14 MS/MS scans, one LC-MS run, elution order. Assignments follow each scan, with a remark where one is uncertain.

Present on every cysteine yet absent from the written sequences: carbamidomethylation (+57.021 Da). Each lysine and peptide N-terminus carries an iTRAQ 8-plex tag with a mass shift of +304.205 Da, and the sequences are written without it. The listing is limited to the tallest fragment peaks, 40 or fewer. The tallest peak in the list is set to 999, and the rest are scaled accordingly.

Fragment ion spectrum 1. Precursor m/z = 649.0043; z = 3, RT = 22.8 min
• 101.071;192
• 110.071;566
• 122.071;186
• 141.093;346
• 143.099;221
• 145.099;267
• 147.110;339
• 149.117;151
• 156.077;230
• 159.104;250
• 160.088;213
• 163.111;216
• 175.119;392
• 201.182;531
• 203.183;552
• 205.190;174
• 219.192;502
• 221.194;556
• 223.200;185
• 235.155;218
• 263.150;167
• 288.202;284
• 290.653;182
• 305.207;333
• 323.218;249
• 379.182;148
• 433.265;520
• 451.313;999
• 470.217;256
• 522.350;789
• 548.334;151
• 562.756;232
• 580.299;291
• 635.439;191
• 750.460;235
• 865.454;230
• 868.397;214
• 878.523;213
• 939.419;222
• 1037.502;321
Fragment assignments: 451.313 is y1; 522.350 is y2; 433.265 is b1; 305.207 is whole tag; 580.299 is b2; 750.460 is y4; 939.419 is b5; 868.397 is b4; 878.523 is y6; 101.071 is imm Q; 635.439 is y3
Possible identities:
* QM[Oxidation]CQAQGADLAK (confidence 99%)
Backbone bonds with an ion: 9 of 11
Protein: C-type lectin-1 (E9LXE6)

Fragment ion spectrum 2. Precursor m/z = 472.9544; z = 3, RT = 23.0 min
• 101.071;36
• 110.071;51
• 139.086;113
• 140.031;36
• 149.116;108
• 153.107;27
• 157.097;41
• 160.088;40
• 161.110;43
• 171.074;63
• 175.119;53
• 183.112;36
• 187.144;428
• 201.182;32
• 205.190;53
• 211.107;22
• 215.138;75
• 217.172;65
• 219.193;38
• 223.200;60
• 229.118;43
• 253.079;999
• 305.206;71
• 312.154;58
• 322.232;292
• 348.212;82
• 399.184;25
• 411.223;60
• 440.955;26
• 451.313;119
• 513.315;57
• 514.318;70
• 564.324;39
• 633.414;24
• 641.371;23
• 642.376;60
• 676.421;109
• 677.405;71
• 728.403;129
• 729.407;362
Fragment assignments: 451.313 is y1; 677.405 is b4; 564.324 is b3
Possible identities:
* TGTITTSK (confidence 90%)
Backbone bonds with an ion: 3 of 7

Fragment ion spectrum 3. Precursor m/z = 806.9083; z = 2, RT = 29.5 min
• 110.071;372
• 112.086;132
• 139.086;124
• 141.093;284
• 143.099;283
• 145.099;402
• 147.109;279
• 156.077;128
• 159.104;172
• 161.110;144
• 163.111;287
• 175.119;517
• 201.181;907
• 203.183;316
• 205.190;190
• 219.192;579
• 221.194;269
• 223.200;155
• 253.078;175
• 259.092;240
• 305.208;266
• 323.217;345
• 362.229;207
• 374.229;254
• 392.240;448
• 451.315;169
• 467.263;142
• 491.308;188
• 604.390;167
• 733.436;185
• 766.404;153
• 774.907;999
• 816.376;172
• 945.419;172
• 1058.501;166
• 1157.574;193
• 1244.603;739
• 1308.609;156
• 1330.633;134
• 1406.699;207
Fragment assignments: 175.119 is y1; 392.240 is b1; 305.208 is whole tag; 491.308 is b2; 733.436 is b4; 604.390 is b3; 112.086 is imm R-NH3
Possible identities:
* SVLEM[Oxidation]QNNMAR (confidence 70%)
* SVLEMQNNM[Oxidation]AR (confidence 15%)
Protein: Protein disulfide-isomerase (C7M84_000640, A0A423TW07)

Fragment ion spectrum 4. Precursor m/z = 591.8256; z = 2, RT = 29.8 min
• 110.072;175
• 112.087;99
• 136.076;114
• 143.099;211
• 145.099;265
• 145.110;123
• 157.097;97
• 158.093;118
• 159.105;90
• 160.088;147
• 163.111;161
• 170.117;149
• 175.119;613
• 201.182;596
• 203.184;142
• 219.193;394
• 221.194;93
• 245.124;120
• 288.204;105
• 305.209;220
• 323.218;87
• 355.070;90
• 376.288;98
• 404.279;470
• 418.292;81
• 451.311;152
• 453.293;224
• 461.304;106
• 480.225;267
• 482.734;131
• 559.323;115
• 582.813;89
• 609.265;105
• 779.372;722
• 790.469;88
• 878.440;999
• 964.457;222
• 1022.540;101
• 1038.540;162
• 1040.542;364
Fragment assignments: 779.372 is y7; 175.119 is y1; 404.279 is b1; 480.225 is y4; 245.124 is y2-NH3; 158.093 is y1-NH3; 461.304 is b2; 609.265 is y5; 112.087 is imm R-NH3; 376.288 is a1; 582.813 is p-H2O 2+; 790.469 is b5
Possible identities:
* VGIESMSR (confidence 99%)
Backbone bonds with an ion: 6 of 7
Protein: Dolichyl-diphosphooligosaccharide-protein glycosyltransferase subunit TMEM258 (C7M84_000874, A0A423TV77)

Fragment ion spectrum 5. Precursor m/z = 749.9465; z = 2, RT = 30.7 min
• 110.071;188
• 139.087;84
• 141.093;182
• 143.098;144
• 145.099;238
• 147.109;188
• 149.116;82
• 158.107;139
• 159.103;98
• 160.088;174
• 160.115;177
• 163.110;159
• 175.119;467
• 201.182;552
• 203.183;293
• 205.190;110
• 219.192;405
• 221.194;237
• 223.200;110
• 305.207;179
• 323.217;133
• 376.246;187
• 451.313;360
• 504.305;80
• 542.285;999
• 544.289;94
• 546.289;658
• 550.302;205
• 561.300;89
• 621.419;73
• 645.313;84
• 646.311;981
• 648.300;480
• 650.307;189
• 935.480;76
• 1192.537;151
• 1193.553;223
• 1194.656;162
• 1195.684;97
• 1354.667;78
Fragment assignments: 451.313 is y1; 376.246 is b1; 305.207 is whole tag; 504.305 is b3; 935.480 is b7; 621.419 is y3
Possible identities:
* AGATCIGIK (confidence 90%)
Backbone bonds with an ion: 5 of 8

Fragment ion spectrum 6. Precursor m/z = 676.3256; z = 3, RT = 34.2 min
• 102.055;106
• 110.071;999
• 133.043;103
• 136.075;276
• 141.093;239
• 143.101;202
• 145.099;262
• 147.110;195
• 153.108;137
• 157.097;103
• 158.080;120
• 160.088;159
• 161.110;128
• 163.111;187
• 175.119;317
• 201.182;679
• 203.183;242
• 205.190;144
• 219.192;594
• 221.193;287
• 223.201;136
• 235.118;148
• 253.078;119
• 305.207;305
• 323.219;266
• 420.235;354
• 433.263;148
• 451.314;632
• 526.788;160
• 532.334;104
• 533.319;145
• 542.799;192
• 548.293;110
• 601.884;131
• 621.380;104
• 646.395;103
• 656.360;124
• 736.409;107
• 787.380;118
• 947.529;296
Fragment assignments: 175.119 is y1; 548.293 is b2; 102.055 is imm E
Possible identities:
* NEASTLNDM[Oxidation]ADELAGR (confidence 60%)
* anything else (confidence 40%)

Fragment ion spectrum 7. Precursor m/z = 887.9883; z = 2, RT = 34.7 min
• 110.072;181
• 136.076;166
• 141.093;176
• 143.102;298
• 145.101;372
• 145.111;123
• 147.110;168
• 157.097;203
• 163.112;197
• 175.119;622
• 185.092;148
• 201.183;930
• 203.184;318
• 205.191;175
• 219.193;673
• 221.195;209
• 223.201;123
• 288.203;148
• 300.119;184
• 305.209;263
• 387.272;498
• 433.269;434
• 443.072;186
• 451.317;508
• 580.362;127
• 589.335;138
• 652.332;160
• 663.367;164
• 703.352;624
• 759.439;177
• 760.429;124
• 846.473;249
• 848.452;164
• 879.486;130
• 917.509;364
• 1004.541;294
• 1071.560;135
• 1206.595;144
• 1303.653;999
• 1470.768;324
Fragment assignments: 451.317 is y1; 433.269 is b1; 663.367 is b3; 848.452 is b5; 879.486 is p-NH3 2+; 580.362 is y2
Possible identities:
* QTEANSFLEK (confidence 90%)
Backbone bonds with an ion: 5 of 9

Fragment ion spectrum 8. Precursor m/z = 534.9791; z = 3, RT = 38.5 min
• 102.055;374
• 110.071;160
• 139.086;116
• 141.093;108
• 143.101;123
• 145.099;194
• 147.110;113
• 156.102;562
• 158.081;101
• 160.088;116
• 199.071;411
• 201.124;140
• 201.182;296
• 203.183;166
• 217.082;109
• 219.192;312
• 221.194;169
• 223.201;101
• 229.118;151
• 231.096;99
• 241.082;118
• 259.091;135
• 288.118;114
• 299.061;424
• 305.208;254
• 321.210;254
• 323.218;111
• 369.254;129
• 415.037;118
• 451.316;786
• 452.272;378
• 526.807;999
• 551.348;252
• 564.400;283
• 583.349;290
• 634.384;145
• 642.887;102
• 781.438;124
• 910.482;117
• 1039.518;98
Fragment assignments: 451.316 is y1; 452.272 is b1; 102.055 is imm E; 564.400 is y2; 551.348 is b2; 634.384 is b3-H2O; 781.438 is b4; 910.482 is b5; 1039.518 is b6
Possible identities:
* FVTEEELK (confidence 99%)
Backbone bonds with an ion: 6 of 7
Protein: Nucleolar protein 10 (C7M84_008489, A0A423T9M2)

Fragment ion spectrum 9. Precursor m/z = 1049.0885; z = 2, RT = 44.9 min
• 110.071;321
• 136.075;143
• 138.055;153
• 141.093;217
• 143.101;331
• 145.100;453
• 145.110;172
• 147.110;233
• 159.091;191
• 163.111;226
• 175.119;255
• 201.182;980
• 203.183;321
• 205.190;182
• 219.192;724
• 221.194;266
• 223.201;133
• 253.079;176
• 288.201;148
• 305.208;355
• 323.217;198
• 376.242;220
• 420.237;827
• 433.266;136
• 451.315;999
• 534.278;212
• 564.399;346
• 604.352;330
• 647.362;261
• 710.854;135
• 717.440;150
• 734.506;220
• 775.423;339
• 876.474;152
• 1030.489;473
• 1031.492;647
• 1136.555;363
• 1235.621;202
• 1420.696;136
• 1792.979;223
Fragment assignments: 451.315 is y1; 420.237 is b1; 1136.555 is b8; 305.208 is whole tag; 564.399 is y2; 775.423 is b5; 647.362 is b4; 734.506 is y4; 534.278 is b3; 1235.621 is b9; 876.474 is b6; 1420.696 is b11
Possible identities:
* DGGLQTMEVQGILK (confidence 99%)
Backbone bonds with an ion: 11 of 13
Protein: Coatomer subunit delta (C7M84_024141, A0A423U1U4)

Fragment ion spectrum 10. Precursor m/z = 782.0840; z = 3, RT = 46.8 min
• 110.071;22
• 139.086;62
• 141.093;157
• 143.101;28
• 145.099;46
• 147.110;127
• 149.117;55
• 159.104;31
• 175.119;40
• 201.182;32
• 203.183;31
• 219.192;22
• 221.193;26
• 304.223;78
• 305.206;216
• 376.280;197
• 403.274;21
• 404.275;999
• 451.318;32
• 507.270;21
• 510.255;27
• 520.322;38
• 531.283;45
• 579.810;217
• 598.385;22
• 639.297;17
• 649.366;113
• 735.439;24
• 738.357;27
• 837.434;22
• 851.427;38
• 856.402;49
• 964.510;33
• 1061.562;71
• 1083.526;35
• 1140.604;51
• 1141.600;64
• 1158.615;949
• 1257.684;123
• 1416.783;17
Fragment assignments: 856.402 is b5; 1083.526 is b7; 451.318 is y1; 735.439 is y3; 110.071 is imm H; 598.385 is y2; 507.270 is b2
Possible identities:
* SDSFDLNVALQDHFK (confidence 90%)
Backbone bonds with an ion: 6 of 14
Protein: Putative NECAP-like protein (C7M84_025135, A0A423TZ39)

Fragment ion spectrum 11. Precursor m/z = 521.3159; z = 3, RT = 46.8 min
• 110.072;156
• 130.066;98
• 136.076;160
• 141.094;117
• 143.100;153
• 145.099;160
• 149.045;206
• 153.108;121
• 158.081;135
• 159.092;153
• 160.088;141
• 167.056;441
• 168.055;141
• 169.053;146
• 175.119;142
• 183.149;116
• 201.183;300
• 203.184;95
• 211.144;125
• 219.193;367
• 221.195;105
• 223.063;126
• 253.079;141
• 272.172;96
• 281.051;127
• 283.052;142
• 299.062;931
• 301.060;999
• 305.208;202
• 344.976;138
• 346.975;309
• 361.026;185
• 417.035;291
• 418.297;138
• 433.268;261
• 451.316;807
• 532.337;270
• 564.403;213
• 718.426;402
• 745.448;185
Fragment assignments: 718.426 is y6; 532.337 is b2; 433.268 is b1; 745.448 is b4; 175.119 is y1
Possible identities:
* QVVNVPSFIVR (confidence 90%)
Backbone bonds with an ion: 5 of 10
Protein: Small ribosomal subunit protein uS4 (C7M84_017395, A0A3R7P9M4)

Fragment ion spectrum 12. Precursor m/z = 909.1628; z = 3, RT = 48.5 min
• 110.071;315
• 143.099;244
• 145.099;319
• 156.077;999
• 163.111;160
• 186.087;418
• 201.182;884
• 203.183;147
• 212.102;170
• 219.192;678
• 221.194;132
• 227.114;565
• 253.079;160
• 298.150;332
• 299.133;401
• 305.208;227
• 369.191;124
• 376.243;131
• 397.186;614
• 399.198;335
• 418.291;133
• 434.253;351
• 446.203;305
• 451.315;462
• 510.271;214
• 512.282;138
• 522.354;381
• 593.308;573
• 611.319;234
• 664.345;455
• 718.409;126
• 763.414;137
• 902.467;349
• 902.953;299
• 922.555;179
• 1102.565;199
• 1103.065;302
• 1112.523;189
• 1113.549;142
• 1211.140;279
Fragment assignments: 451.315 is y1; 522.354 is y2; 434.253 is b1; 902.467 is b13 2+; 1103.065 is b17 2+ iso1; 1102.565 is b17 2+; 922.555 is y6; 763.414 is b4; 718.409 is y10 2+
Possible identities:
* ESLEAVELDRELDLATDAK (confidence 90%)
Backbone bonds with an ion: 6 of 18
Protein: Endoplasmic reticulum transmembrane helix translocase (C7M84_010866, A0A423T2X6)

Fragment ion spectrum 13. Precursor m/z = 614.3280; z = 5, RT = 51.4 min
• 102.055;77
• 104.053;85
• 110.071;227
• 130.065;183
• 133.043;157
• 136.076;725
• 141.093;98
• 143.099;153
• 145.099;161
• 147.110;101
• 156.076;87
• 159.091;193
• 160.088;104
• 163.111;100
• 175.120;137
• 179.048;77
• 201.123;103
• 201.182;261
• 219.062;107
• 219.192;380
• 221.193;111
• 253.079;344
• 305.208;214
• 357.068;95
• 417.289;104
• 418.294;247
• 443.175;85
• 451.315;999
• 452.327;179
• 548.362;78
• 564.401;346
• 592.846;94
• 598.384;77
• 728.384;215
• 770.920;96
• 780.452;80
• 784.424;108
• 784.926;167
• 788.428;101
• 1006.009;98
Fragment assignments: 451.315 is y1; 136.076 is imm Y; 564.401 is y2; 418.294 is b1; 110.071 is imm H; 728.384 is b10 2+; 784.926 is b11 2+; 133.043 is imm C(cam); 1006.009 is b15 2+; 443.175 is int. PETD; 104.053 is imm M; 102.055 is imm E
Possible identities:
* LMNLDQEHLGIPETDYACVIK (confidence 90%)
Backbone bonds with an ion: 6 of 20

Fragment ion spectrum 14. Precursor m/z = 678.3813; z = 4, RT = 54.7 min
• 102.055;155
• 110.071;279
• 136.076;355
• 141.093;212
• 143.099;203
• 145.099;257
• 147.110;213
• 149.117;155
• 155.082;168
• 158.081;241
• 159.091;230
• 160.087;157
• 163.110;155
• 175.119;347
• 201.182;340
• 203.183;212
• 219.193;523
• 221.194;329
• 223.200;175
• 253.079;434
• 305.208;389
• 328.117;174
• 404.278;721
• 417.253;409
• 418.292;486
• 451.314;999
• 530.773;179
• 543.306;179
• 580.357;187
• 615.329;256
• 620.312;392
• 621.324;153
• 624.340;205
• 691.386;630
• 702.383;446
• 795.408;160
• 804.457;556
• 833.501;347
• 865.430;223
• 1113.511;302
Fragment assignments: 451.314 is y1; 804.457 is b4; 702.383 is b10 2+; 417.253 is y5 2+; 833.501 is y5; 615.329 is b8-H2O 2+; 159.091 is imm W; 624.340 is b8 2+; 580.357 is y2; 102.055 is imm E
Possible identities:
* RDDLVWASVGLFDVPGVEK (confidence 90%)
Backbone bonds with an ion: 6 of 18
Protein: N-acetyltransferase domain-containing protein (C7M84_013354, A0A3R7M0P7)

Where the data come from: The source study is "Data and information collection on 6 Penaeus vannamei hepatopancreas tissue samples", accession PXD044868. Sample: Penaeus vannamei. The protein sample was treated with trypsin for digestion. Instrument for these spectra: Q Exactive HF.